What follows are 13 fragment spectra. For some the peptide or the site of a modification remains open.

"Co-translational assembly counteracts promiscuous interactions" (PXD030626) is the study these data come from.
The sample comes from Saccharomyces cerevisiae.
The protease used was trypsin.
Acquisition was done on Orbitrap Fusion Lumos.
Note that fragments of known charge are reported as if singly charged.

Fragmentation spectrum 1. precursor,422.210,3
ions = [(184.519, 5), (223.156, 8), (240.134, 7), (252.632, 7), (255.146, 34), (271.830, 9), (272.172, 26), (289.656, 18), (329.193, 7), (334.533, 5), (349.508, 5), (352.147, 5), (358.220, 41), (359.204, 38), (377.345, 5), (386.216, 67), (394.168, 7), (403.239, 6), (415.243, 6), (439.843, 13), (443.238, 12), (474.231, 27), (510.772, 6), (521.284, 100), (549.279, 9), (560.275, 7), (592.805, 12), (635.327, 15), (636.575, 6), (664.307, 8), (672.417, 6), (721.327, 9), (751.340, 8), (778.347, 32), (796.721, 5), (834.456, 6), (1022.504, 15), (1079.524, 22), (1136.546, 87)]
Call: no peptide assigned

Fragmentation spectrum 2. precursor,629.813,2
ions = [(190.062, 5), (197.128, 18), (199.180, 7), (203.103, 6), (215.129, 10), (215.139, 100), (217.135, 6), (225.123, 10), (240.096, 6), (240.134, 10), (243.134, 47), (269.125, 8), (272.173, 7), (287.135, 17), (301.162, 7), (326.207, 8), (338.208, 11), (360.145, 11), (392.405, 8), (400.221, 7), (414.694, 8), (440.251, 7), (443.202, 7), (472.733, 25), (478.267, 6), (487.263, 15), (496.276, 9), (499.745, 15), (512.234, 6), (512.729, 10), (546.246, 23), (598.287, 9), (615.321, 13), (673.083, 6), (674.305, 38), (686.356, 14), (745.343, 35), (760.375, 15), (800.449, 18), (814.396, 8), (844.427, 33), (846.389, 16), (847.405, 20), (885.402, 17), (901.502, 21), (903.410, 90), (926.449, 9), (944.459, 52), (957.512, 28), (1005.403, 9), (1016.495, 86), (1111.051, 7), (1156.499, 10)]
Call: unknown

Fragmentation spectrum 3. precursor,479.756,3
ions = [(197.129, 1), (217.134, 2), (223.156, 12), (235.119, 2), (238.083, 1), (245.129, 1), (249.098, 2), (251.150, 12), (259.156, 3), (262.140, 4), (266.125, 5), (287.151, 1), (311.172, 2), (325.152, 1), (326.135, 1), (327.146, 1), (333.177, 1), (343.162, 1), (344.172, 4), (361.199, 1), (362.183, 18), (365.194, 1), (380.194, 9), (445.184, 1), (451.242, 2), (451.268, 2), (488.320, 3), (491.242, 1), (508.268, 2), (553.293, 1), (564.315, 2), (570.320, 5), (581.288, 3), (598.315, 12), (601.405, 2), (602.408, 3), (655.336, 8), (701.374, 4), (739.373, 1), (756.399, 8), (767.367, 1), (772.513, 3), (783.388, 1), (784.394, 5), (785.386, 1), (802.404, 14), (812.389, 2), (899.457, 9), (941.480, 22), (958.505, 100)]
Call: unassigned

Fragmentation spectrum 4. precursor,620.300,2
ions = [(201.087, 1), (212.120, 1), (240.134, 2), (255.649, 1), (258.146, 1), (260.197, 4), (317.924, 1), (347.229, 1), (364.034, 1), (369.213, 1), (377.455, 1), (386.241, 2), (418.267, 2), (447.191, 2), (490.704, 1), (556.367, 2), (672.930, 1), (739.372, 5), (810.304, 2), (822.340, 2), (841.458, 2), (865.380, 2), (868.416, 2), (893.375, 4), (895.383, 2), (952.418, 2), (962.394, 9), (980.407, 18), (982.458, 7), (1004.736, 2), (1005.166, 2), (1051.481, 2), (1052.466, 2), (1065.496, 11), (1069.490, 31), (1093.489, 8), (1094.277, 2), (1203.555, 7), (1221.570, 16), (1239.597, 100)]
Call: no reliable match

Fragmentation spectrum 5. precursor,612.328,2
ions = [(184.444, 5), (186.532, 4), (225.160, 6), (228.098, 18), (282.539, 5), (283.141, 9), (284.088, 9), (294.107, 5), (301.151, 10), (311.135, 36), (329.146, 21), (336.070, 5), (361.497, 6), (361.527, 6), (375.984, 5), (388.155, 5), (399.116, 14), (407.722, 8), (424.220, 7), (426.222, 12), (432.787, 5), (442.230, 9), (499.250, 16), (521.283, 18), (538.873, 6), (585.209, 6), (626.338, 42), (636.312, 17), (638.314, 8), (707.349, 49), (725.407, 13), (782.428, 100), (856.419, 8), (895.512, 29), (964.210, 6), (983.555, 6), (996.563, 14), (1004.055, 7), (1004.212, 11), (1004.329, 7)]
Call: no peptide assigned

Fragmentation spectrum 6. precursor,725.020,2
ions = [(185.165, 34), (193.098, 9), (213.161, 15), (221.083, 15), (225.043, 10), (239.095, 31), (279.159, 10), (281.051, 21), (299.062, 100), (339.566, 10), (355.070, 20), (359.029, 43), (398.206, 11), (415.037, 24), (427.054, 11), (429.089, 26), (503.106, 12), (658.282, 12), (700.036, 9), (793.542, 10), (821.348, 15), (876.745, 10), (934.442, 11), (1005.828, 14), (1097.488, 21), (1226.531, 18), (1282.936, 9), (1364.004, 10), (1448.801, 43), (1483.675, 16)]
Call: no confident match

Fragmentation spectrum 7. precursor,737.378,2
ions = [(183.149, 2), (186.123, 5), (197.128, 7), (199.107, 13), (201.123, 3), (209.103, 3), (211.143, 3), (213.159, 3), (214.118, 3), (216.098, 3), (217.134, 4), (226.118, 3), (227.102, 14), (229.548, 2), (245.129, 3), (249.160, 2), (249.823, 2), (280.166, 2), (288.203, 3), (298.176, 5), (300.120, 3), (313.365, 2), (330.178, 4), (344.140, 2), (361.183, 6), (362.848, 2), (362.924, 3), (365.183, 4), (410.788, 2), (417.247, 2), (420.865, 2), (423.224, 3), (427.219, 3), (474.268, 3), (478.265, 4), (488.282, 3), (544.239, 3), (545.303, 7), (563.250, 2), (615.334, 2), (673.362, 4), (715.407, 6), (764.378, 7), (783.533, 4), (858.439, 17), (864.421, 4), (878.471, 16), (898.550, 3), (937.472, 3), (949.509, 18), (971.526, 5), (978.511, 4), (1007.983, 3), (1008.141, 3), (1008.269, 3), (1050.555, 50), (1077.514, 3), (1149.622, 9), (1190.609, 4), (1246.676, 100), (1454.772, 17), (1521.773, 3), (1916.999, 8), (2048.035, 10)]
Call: not identified

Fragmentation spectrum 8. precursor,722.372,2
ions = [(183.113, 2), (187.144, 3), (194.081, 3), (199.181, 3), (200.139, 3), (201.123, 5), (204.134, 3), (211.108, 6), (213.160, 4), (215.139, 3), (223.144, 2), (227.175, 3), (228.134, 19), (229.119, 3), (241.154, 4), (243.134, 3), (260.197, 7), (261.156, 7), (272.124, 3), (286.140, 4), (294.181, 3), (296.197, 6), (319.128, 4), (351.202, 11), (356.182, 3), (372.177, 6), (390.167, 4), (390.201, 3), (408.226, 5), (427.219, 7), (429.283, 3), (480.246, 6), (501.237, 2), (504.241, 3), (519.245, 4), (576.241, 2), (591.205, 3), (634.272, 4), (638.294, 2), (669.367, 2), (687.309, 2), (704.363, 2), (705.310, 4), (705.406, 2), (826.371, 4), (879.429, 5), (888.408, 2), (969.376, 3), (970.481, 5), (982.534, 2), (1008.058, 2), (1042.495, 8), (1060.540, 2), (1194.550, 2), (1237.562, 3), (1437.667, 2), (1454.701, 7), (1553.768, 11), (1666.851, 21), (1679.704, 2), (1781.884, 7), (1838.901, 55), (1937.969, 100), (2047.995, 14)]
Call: no confident match

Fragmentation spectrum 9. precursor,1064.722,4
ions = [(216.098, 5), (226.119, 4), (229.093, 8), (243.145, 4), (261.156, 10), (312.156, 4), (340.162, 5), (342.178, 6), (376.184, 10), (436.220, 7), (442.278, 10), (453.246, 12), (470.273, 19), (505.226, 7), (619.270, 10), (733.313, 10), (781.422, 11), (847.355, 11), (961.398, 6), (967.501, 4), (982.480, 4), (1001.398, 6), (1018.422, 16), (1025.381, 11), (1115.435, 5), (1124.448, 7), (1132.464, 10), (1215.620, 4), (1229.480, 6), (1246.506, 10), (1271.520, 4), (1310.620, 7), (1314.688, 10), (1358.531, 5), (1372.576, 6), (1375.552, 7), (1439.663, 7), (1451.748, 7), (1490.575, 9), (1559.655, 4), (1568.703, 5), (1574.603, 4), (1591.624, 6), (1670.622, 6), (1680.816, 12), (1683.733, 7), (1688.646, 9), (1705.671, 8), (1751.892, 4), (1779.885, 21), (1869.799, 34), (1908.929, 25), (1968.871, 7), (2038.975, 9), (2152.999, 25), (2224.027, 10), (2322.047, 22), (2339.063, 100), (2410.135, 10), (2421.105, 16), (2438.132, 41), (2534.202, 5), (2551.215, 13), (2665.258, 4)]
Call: KNNIPVDWTFVHNDVEEDADVINTDENNGNNNNEDNK, 0.99
Organism: Saccharomyces cerevisiae
Peak assignments: 2339.063 is b20 | 2438.132 is b21 | 2152.999 is b18 | 1908.929 is b16 | 2322.047 is b20-NH3 | 1779.885 is b15 | 470.273 is b4 | 1018.422 is y9 | 2421.105 is b21-NH3 | 2551.215 is b22 | 453.246 is b4-NH3 | 1680.816 is b14 | 781.422 is b7 | 847.355 is y7 | 733.313 is y6 | 2224.027 is b19 | 1314.688 is b11 | 619.270 is y5 | 261.156 is y2 | 2410.135 is a21 | 1246.506 is y11 | 376.184 is y3 | 1132.464 is y10 | 442.278 is a4 | 1688.646 is y15-NH3 | 1490.575 is y13 | 1705.671 is y15 | 229.093 is internal-NN | 1451.748 is b12 | 1375.552 is y12 | 505.226 is y4 | 1591.624 is y14 | 961.398 is y8 | 1229.480 is y11-NH3 | 342.178 is internal-NNI | 1001.398 is y9-NH3 | 1358.531 is y12-NH3 | 1115.435 is y10-NH3 | 340.162 is b3-NH3 | 2534.202 is b22-NH3 | 216.098 is internal-NT | 967.501 is b8 | 226.119 is b2-NH3 | 312.156 is internal-PVD | 2665.258 is b23 | 1574.603 is y14-NH3 | 243.145 is b2 | 1751.892 is a15 | 1215.620 is b10

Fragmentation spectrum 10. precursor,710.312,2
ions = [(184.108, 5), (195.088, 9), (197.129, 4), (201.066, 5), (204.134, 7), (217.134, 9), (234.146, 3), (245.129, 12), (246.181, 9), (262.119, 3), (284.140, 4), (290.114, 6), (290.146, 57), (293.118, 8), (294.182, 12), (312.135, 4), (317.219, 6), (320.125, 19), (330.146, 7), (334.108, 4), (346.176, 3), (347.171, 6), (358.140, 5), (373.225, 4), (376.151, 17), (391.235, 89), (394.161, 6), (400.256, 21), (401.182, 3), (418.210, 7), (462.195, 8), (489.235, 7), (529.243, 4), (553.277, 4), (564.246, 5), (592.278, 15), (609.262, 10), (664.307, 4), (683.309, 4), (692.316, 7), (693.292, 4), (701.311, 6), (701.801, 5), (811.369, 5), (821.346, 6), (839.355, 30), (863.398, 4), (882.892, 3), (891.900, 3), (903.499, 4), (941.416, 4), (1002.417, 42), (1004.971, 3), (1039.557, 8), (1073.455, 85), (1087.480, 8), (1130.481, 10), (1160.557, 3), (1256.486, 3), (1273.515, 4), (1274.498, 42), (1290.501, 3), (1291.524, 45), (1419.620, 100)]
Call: unidentified

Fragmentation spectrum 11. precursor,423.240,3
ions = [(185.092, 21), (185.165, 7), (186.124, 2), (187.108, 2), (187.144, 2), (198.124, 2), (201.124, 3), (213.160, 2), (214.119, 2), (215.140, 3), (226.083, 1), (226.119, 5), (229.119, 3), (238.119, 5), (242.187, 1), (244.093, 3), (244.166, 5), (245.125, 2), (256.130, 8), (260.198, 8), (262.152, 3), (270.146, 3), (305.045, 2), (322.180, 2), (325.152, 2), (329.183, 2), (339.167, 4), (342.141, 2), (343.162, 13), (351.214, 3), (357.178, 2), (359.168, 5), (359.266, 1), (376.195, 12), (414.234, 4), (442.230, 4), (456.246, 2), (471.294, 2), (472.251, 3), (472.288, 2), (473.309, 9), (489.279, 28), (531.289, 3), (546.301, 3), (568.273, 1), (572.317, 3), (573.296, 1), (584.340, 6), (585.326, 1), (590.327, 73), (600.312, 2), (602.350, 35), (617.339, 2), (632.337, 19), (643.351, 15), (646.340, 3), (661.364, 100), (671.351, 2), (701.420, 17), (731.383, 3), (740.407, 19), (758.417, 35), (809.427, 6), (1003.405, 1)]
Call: unidentified

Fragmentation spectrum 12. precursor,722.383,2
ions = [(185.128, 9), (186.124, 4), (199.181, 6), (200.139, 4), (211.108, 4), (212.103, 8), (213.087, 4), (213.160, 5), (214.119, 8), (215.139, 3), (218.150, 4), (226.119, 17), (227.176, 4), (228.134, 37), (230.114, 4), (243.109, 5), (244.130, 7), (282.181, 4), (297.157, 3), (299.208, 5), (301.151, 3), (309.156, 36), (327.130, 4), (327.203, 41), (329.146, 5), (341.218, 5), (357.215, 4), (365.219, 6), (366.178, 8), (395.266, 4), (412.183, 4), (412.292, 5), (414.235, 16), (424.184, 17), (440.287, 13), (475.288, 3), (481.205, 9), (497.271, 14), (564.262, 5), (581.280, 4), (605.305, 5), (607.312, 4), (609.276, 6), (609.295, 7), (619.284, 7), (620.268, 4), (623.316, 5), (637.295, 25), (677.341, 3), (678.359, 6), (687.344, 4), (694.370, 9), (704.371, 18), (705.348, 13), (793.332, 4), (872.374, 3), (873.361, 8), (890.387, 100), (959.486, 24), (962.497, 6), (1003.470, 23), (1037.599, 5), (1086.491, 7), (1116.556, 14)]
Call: unassigned

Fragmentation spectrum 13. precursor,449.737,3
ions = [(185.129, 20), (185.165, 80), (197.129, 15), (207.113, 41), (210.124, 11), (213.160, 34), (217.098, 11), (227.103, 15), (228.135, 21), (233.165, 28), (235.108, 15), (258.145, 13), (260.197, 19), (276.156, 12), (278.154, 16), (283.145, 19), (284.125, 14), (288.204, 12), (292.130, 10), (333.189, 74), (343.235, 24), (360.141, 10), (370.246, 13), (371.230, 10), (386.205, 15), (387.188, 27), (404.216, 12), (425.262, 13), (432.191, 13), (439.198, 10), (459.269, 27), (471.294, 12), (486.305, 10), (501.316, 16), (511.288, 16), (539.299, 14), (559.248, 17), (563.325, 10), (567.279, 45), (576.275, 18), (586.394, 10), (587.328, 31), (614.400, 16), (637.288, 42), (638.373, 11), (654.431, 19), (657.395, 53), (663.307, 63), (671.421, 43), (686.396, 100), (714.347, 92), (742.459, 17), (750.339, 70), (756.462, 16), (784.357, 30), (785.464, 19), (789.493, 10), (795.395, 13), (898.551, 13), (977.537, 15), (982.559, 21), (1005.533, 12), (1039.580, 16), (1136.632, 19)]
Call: no reliable match